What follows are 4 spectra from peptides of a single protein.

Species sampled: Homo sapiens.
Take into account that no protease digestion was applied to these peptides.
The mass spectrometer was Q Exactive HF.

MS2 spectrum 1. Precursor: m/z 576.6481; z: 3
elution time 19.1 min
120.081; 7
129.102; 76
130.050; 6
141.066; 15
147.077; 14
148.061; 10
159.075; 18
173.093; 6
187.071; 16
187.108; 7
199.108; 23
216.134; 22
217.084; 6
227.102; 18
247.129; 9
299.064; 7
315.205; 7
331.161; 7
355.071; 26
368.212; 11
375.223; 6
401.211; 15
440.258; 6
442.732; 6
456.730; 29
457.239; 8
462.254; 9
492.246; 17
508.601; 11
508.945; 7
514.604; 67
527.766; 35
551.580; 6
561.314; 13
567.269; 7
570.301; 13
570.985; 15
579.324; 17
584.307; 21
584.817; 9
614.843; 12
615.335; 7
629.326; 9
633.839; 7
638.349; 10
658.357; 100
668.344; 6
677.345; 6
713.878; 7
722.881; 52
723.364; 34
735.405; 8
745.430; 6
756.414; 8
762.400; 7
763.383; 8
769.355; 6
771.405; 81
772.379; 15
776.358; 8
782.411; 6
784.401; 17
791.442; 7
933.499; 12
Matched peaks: 147.077 -> a2, 247.129 -> y2, 331.161 -> b4, 375.223 -> y3, 456.730 -> b9²⁺, 462.254 -> y4, 492.246 -> b10²⁺, 527.766 -> b11²⁺, 561.314 -> y5, 584.307 -> b12²⁺, 629.326 -> b7-H2O, 633.839 -> b13²⁺, 668.344 -> b14-H2O²⁺, 784.401 -> b8
Leading candidate: SSGVKSTHQAAIVSKID
Confidence in the match: 0.99
Alternatives: none in contention

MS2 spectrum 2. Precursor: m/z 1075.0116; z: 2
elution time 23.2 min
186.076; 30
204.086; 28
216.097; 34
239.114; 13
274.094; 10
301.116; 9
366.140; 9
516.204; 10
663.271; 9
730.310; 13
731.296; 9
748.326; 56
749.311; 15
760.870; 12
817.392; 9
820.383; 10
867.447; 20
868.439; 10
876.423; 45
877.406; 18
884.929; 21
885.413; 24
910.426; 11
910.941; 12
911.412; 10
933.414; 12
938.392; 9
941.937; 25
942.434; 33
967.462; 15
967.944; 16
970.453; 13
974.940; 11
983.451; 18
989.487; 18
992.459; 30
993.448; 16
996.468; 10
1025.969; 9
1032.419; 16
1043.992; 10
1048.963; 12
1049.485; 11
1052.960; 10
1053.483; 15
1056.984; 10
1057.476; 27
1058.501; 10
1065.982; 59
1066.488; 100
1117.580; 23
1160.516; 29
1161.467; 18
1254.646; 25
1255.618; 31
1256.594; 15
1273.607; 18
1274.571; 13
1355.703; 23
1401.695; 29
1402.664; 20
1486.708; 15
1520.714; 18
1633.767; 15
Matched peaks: 216.097 -> b2, 239.114 -> TH internal, 516.204 -> b5, 663.271 -> b6, 730.310 -> y6-H2O, 731.296 -> y6-NH3, 748.326 -> y6, 760.870 -> b13-H2O²⁺, 876.423 -> y7, 884.929 -> b15²⁺, 910.426 -> y15²⁺, 941.937 -> b16²⁺, 942.434 -> b16²⁺ iso1, 967.462 -> y16²⁺, 983.451 -> b17-H2O²⁺, 989.487 -> y8, 992.459 -> b17²⁺, 1032.419 -> b9, 1066.488 -> parent-NH3²⁺, 1117.580 -> y9, 1160.516 -> b10, 1254.646 -> y10, 1256.594 -> b11-NH3, 1273.607 -> b11, 1355.703 -> y11, 1401.695 -> b12, 1520.714 -> b13-H2O
Leading candidate: SQNGEFMTHKLKHTENTF
Confidence in the match: 0.99
Alternatives: none in contention

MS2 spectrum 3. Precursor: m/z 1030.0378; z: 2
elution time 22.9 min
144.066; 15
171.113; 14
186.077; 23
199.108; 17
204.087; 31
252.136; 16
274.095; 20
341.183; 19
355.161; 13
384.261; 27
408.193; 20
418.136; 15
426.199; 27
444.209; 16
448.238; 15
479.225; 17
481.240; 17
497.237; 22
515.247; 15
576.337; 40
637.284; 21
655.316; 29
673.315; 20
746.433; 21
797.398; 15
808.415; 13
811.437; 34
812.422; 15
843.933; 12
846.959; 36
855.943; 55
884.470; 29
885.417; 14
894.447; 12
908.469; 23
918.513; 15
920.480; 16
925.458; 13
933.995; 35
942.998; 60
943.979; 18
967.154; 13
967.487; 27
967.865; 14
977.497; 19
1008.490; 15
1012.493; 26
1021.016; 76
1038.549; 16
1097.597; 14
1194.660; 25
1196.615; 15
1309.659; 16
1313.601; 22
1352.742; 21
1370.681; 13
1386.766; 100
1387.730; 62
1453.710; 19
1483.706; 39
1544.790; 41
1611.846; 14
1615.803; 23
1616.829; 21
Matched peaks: 171.113 -> GL internal, 199.108 -> PT internal, 341.183 -> PTAA internal, 355.161 -> b4-H2O, 384.261 -> KVGV internal, 426.199 -> b5-H2O, 444.209 -> b5, 448.238 -> y5, 497.237 -> b6-H2O, 515.247 -> b6, 576.337 -> y6, 655.316 -> b8-H2O, 673.315 -> b8, 746.433 -> y8, 846.959 -> b18-H2O²⁺, 855.943 -> b18²⁺, 884.470 -> b19²⁺, 918.513 -> y10, 933.995 -> b20²⁺, 942.998 -> y20²⁺, 977.497 -> b21²⁺, 1012.493 -> b11, 1021.016 -> parent-H2O²⁺, 1370.681 -> b15, 1386.766 -> y14, 1611.846 -> b17
Leading candidate: SSPTAAGTPNKETAGLKVGVSS
Confidence in the match: 0.99
Alternatives: none in contention

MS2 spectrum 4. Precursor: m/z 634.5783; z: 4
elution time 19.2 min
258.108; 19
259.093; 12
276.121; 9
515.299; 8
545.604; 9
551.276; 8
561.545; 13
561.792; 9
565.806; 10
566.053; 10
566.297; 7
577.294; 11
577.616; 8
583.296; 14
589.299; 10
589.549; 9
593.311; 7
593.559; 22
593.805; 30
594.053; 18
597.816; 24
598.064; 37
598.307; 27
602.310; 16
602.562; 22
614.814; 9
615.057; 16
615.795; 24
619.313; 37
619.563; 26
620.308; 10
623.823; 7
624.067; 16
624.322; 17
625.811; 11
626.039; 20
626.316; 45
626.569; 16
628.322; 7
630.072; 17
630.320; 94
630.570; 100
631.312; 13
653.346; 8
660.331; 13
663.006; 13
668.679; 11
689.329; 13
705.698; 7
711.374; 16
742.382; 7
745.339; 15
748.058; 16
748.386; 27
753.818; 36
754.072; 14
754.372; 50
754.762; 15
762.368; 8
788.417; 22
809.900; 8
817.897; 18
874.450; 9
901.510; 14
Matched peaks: 258.108 -> y2-H2O, 259.093 -> y2-NH3, 276.121 -> y2, 515.299 -> y8²⁺, 545.604 -> b13³⁺, 551.276 -> b9²⁺, 583.296 -> b14³⁺, 615.795 -> b10²⁺, 630.072 -> parent-H2O⁴⁺, 630.320 -> parent-NH3⁴⁺, 630.570 -> parent-NH3⁴⁺ iso1, 660.331 -> y5, 668.679 -> b16³⁺, 689.329 -> b11²⁺, 711.374 -> b17³⁺, 745.339 -> b12-NH3²⁺, 754.072 -> b18³⁺, 788.417 -> y6, 817.897 -> b13²⁺, 874.450 -> b14²⁺, 901.510 -> y7
Leading candidate: RRRGETESEEFEKLKQKQQE
Confidence in the match: 0.99
Alternatives: none in contention

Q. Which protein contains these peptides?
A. Caldesmon (CALD1, Q05682).

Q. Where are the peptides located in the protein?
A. SQNGEFMTHKLKHTENTF (493-510), RRRGETESEEFEKLKQKQQE (541-560), SSGVKSTHQAAIVSKID (660-676), SSPTAAGTPNKETAGLKVGVSS (723-744).

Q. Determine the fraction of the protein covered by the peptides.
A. Of 793 residues, they cover 77 (10%).